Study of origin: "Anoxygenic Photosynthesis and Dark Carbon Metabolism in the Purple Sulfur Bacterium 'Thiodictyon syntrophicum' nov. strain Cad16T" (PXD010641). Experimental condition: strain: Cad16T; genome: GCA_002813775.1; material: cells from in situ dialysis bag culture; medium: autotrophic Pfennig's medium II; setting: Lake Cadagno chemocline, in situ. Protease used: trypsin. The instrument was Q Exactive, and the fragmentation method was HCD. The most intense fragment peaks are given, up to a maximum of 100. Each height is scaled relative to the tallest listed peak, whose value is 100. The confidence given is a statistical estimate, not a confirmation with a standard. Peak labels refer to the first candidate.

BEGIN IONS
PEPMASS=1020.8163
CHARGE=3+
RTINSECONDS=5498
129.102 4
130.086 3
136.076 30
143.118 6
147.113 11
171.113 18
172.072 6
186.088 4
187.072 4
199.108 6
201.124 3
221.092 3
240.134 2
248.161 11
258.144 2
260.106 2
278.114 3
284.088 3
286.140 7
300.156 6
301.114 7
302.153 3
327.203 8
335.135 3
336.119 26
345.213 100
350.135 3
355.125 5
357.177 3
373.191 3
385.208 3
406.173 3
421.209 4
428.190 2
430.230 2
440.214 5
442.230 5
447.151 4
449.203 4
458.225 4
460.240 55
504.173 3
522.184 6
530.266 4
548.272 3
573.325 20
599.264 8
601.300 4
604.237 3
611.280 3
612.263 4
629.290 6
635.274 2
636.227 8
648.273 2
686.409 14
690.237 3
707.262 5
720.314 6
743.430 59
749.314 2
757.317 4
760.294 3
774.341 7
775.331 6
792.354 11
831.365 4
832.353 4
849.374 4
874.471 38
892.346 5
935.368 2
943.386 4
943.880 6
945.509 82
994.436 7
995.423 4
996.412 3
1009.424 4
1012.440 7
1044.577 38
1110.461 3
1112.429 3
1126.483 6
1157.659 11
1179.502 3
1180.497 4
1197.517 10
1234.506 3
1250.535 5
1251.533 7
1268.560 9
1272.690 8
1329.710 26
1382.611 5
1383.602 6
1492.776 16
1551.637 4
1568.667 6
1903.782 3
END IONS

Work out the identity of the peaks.
  147.113 y(1)
  248.161 y(2)
  345.213 y(3)
  460.240 y(4)
  573.325 y(5)
  686.409 y(6)
  743.430 y(7)
  874.471 y(8)
  945.509 y(9)
  1044.577 y(10)
  1157.659 y(11)
  1272.690 y(12)
  1329.710 y(13)
  1492.776 y(14)
  171.113 b(2)
  300.156 b(3)
  357.177 b(4)
  458.225 b(5)
  629.290 b(7)
  792.354 b(8)
  849.374 b(9)
  1012.440 b(10)
  1126.483 b(11)
  1197.517 b(12)
  1268.560 b(13)
  1382.611 b(14)
  1568.667 b(16)
  1903.782 b(19)
  129.102 y(1)-H2O
  130.086 y(1)-NH3
  327.203 y(3)-H2O
  442.230 y(4)-H2O
  440.214 b(5)-H2O
  611.280 b(7)-H2O
  612.263 b(7)-NH3
  774.341 b(8)-H2O
  775.331 b(8)-NH3
  831.365 b(9)-H2O
  832.353 b(9)-NH3
  994.436 b(10)-H2O
  1179.502 b(12)-H2O
  1180.497 b(12)-NH3
  1250.535 b(13)-H2O
  1251.533 b(13)-NH3
  1551.637 b(16)-NH3
  143.118 a(2)
  430.230 a(5)
  172.072 int. GN
  186.088 int. NA
  187.072 int. EG
  199.108 int. PT
  221.092 int. YG
  260.106 int. AMG
  278.114 int. NY
  286.140 int. GDL
  301.114 int. NGE
  302.153 int. VAM
  335.135 int. GNY
  336.119 int. YGD
  350.135 int. GEY
  373.191 int. AMGI
  385.208 int. GDLV
  406.173 int. GYNA
  449.203 int. YGDL
  136.076 imm Y
  1383.602 b(14) M+1

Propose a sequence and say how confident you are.
VAEGTGNYGYNAANGEYGDLVAMGILDPTK
Match confidence: confident

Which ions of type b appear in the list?
b2, b3, b4, b5, b7, b8, b9, b10, b11, b12, b13, b14, b16 and b19.

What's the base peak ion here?
The signal at m/z 345.213 corresponds to y(3), namely the last 3 residues (PTK), charge 1+.

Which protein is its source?
Chaperonin GroEL (groEL, A0A2K8U353), residues 469 to 498.

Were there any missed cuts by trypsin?
It has none.